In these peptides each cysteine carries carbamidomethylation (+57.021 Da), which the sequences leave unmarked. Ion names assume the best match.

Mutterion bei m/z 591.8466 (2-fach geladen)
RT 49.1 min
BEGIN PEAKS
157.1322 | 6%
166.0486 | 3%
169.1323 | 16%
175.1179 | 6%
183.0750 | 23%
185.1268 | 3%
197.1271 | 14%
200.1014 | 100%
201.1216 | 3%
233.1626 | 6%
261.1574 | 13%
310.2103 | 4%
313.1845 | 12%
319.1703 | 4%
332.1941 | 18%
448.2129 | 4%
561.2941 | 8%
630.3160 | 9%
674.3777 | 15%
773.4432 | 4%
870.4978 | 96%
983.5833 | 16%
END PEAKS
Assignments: 200.1014: b2+; 870.4978: y8+; 183.0750: b2-NH3+; 983.5833: y9+; 169.1323: int. PV-CO; 674.3777: y6+; 197.1271: int. PV; 313.1845: b3+; 561.2941: y5+; 175.1179: y1+; 310.2103: int. LPV; 773.4432: y7+; 448.2129: y4+; 319.1703: y3+
Candidate: AQLPVLLQ(+0.98)SGR
Assignment confidence: 0.99
Modified residues: deamidation on Q8
Formula: C52H91N15O16
Calculated mass: 1181.6768 Da
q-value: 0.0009
From protein: Collagen alpha-1(XXI) chain (COL21A1, Q96P44)
Protein positions: 803-813
Species: Homo sapiens
Observed mass: 1181.679 Da
Order taken from the database: A1-Q2, S9-G10

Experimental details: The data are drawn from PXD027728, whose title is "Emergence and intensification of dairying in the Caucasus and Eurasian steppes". Taxon: Homo sapiens. Sample details: material: dental calculus. Cleavage enzyme: trypsin. Note that the instrument was Q Exactive.